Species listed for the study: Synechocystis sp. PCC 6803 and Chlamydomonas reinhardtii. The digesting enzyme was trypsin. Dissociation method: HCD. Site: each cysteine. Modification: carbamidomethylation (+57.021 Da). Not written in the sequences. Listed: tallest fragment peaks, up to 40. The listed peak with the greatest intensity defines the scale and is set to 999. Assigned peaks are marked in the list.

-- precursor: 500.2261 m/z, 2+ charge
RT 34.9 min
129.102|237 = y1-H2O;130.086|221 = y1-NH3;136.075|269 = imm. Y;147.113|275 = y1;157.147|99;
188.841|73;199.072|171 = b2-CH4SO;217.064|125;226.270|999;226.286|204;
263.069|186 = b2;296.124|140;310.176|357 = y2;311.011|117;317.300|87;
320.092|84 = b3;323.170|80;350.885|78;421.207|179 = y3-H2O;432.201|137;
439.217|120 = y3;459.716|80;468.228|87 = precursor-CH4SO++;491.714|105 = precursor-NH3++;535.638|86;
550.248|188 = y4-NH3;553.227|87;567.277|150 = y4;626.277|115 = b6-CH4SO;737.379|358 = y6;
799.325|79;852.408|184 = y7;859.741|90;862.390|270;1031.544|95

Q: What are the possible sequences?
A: M[Oxidation]DGLQEYK (99%)

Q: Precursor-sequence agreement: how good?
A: Error in ppm: -0.3 (calculated m/z 500.2262).

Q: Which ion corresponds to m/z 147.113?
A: m/z: 147.113 | Ion: y1 | Description: the last residue (K), charge 1+

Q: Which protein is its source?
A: DNA-directed RNA polymerase subunit (rpoC1, A0A218N8D6, Chlamydomonas reinhardtii), residues 590 to 597.